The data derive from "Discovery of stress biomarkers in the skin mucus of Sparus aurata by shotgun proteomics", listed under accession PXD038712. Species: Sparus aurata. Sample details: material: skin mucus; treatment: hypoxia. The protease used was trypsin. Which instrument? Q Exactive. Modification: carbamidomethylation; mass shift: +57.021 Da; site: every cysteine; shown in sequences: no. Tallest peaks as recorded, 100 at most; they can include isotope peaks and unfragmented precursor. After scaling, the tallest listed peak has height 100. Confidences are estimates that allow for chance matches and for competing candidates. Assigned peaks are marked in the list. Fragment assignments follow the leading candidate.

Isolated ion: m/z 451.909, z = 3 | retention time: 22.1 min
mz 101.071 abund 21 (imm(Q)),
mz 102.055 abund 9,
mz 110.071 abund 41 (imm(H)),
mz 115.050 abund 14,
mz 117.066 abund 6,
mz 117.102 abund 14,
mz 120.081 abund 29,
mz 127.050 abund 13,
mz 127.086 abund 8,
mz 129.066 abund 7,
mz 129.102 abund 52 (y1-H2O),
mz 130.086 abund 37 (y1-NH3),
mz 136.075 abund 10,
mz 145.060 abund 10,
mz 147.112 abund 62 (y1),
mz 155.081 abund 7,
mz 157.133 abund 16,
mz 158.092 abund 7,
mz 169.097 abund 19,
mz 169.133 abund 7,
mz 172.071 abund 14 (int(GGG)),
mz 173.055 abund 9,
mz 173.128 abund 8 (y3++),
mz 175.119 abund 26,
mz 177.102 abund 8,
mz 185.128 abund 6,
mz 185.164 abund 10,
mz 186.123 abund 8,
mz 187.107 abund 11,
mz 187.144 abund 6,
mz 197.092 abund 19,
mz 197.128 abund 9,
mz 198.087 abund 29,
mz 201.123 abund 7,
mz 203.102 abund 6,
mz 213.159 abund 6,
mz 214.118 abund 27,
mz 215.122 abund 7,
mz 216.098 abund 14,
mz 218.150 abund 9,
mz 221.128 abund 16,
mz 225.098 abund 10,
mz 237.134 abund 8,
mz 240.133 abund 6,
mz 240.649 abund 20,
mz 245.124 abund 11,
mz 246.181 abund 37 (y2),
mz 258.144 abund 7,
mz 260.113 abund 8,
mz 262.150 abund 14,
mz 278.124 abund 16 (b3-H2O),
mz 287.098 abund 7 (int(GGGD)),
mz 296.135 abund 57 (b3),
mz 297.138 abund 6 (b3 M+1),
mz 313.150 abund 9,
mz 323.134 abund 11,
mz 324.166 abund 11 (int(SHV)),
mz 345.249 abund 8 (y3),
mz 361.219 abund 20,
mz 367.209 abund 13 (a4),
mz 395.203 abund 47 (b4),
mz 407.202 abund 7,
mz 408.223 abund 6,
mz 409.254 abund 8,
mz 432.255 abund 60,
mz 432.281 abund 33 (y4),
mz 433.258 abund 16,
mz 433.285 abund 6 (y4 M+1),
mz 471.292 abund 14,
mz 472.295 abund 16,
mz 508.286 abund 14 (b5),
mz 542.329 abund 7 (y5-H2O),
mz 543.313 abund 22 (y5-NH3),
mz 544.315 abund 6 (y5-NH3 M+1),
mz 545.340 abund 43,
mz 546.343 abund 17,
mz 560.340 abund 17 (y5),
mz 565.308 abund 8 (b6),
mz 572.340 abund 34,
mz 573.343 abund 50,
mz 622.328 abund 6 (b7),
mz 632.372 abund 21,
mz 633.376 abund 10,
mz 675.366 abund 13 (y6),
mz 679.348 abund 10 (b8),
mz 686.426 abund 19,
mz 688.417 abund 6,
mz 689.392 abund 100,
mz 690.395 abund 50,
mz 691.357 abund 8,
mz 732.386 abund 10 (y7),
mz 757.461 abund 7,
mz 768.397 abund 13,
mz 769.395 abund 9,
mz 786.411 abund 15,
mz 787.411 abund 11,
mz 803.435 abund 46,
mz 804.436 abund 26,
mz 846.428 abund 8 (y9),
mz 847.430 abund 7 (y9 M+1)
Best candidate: ASHVIGGGDQSVVK
Assignment confidence: 0.99
Alternative assignments: none
Elemental formula: C57H96N18O20 | Calculated mass: 1352.7048 Da | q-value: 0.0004 | Protein's organism: Sparus aurata | Observed mass: 1352.705 Da | Order not shown by the fragments: A1-H3